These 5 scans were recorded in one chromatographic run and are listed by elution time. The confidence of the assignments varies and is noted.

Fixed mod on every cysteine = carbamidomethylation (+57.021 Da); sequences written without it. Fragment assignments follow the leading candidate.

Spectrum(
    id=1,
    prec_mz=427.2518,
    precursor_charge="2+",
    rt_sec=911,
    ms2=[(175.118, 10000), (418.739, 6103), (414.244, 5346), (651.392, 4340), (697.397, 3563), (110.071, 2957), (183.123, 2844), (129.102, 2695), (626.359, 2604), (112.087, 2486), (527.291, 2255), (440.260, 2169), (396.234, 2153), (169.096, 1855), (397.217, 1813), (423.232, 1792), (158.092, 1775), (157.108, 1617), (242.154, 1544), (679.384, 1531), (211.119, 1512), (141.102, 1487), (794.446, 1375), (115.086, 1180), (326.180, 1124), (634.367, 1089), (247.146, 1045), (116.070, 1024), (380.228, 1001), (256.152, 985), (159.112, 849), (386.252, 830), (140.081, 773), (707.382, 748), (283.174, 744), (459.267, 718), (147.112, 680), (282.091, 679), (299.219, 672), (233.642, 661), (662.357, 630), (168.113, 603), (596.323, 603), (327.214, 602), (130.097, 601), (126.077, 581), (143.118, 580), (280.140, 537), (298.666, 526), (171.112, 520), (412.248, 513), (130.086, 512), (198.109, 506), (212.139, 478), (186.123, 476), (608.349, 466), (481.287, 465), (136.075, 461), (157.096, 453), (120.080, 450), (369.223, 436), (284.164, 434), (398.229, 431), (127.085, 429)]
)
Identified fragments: 112.09 immonium R-NH3; 141.10 internal-PA-CO; 143.12 internal-AV-CO; 157.11 y1-H2O; 158.09 y1-NH3; 169.10 internal-PA; 171.11 internal-AV; 175.12 y1; 211.12 b2-NH3; 247.15 b5-H2O++; 256.15 b5++; 299.22 a3; 326.18 y3-NH3; 327.21 b3; 386.25 a4; 396.23 b4-H2O; 397.22 b4-NH3; 414.24 b4; 418.74 precursor-NH3++; 423.23 y4-NH3; 440.26 y4; 527.29 y5; 608.35 b6; 626.36 y6; 651.39 a7; 662.36 b7-NH3; 679.38 b7; 697.40 y7
Best match: RAVSPPAR, secure
Precursor error: -4.6 ppm
Matched intensity: 67%
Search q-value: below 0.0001

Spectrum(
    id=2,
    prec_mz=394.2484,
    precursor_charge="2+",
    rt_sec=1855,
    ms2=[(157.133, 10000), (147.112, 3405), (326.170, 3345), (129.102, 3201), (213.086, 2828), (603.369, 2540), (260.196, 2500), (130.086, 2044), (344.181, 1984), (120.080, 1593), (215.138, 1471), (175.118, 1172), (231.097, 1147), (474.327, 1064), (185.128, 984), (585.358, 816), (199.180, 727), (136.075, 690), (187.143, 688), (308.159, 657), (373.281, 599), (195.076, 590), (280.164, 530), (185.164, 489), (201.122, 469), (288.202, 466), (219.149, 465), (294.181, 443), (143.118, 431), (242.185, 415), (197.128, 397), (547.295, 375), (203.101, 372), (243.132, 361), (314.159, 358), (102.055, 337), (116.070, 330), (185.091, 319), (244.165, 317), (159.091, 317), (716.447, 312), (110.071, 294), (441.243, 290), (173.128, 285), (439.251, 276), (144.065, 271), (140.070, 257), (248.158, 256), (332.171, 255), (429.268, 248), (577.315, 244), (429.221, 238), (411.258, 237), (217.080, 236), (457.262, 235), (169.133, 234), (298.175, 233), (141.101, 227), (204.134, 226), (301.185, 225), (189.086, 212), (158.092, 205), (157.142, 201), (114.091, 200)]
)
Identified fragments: 102.06 immonium E; 129.10 y1-H2O; 130.09 y1-NH3; 147.11 y1; 157.13 a2; 185.13 b2; 187.14 internal-TL-CO; 197.13 internal-TL-H2O; 203.10 internal-ET-CO; 213.09 internal-ET-H2O; 215.14 internal-TL; 231.10 internal-ET; 242.19 y2-H2O; 243.13 internal-IE; 260.20 y2; 326.17 internal-IET-H2O; 344.18 internal-IET; 373.28 y3; 457.26 internal-IETL; 474.33 y4; 585.36 y5-H2O; 603.37 y5; 716.45 y6
Best match: AIETLIK, probable
Precursor error: -3.6 ppm
Matched intensity: 72%

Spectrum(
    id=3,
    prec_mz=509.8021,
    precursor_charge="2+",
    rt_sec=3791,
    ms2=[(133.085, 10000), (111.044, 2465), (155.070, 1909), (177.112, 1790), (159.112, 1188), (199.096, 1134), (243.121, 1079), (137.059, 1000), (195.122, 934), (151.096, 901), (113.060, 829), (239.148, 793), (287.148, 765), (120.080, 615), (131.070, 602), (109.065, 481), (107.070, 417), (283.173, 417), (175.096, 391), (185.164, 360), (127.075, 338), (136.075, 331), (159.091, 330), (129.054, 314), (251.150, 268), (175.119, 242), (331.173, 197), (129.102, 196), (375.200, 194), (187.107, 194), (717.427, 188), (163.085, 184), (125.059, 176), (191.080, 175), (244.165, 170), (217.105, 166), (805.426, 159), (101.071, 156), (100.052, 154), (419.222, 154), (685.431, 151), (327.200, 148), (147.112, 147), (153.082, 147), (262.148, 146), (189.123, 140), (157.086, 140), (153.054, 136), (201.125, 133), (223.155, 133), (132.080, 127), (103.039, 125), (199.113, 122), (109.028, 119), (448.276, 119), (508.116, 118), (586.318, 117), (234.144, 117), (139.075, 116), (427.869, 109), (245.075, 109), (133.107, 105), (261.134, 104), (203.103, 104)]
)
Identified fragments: -
Best match: unidentified

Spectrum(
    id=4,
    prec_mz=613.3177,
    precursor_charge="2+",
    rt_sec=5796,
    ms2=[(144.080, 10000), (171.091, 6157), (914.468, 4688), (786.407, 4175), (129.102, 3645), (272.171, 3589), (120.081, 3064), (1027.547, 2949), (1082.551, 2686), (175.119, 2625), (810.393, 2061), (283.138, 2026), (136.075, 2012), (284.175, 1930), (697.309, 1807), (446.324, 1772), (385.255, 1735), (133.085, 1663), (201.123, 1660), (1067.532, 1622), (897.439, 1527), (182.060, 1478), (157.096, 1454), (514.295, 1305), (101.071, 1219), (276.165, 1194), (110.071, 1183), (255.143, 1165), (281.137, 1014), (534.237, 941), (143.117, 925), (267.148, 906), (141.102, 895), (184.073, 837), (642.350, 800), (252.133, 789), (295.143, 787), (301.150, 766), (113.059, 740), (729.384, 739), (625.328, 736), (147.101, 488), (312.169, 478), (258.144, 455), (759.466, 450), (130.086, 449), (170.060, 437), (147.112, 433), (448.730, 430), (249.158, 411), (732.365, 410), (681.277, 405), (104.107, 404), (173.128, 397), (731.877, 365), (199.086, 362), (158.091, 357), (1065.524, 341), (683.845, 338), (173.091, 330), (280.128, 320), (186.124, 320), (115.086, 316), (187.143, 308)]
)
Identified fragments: -
Best match: no reliable match

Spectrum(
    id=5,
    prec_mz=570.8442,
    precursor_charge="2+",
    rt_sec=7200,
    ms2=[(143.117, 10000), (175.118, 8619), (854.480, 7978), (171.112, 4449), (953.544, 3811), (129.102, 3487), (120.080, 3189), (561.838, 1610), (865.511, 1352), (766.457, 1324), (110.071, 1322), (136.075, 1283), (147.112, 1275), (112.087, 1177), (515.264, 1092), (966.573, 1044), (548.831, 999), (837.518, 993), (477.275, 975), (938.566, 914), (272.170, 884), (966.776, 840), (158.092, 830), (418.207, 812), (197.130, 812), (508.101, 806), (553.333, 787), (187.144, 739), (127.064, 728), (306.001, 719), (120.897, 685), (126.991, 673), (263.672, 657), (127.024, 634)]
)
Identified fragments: -
Best match: no reliable match

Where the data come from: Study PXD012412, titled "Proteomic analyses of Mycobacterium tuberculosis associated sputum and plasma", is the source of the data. The study covers Mycobacterium tuberculosis and Homo sapiens. Proteins digested by filter-aided sample preparation (FASP) with trypsin; shotgun LC-MS/MS on an Ultimate 3000 nano-LC coupled to a Q Exactive mass spectrometer, data-dependent acquisition. Recorded for this sample: extract: FASP tryptic digest. The proteins had been digested by trypsin. Spectra from Q Exactive, fragmentation method HCD.